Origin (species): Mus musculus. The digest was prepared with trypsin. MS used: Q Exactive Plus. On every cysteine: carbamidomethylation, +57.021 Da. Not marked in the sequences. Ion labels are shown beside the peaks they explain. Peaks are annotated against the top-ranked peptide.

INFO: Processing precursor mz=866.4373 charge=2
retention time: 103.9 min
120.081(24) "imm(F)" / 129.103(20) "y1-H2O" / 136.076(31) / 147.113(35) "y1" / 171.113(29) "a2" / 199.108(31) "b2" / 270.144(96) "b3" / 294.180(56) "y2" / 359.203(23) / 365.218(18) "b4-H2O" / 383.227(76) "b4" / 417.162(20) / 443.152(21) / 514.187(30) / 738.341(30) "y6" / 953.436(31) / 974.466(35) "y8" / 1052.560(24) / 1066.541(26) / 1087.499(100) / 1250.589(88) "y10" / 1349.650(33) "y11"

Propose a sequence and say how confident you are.
TPALVFEHVNNTDFK (prob. 99%)

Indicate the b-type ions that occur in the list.
b2, b3 and b4.